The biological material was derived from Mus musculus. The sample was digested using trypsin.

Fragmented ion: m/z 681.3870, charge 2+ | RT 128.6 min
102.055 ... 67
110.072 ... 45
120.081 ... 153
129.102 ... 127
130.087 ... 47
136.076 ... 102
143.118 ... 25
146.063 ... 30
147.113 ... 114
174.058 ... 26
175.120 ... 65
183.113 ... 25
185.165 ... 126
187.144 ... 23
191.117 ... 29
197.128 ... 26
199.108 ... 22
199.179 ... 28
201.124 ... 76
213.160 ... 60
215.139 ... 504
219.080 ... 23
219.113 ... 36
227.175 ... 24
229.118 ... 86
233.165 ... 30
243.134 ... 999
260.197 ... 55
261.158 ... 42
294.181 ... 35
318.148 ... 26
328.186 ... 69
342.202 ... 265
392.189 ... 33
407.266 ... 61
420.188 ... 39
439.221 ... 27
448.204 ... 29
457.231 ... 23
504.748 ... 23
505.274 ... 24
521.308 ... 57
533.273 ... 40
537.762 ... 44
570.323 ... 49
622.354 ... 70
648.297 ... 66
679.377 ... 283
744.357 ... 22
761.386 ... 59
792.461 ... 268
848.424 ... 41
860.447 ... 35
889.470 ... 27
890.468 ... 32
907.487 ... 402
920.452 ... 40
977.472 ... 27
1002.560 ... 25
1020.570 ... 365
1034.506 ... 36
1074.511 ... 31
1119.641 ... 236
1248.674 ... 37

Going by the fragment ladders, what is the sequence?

The neutral mass calculated from the precursor m/z 681.3870 and charge 2+ is 1360.759 Da.

Take water plus a proton (19.018) as the start and read the y series from the C-terminus:
y1 147.113: +128.095 = K
y2 260.197: +113.084 = L/I
y3 407.266: +147.069 = F
y4 521.308: +114.042 = N
y5 622.354: +101.046 = T
y6 679.377: +57.023 = G
y7 792.461: +113.084 = L/I
y8 907.487: +115.026 = D
y9 1020.570: +113.083 = L/I
y10 1119.641: +99.071 = V
y11 1248.674: +129.033 = E
Beyond the last y ion, up to the whole peptide (MH+): 113.09 = L/I

b series | from N-terminus | start H+ (1.007):
b2 243.134: +242.127 = a gap consistent with E + L/I, or K + N
b3 342.202: +99.068 = V

The matched sequence, LEVLDLGTNFIK, has a theoretical mass of 1360.760 Da. Note that the steps do not separate L from I.

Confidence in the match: 0.99
Peak identities: y1 = 147.113, y2 = 260.197, y3 = 407.266, y4 = 521.308, y5 = 622.354, y6 = 679.377, y7 = 792.461, y8 = 907.487, y9 = 1020.570, y10 = 1119.641, y11 = 1248.674, b2 = 243.134, b3 = 342.202, y1-H2O = 129.102, y1-NH3 = 130.087, y8-H2O = 889.470, y8-NH3 = 890.468, y9-H2O = 1002.560, a2 = 215.139, int(VL-CO) = 185.165, int(EV-CO) = 201.124, int(VL) = 213.160, int(EV) = 229.118, int(FI-CO) = 233.165, int(FI) = 261.158, int(VLD) = 328.186, int(GTNF) = 420.188, int(EVLD) = 457.231, imm(E) = 102.055, imm(F) = 120.081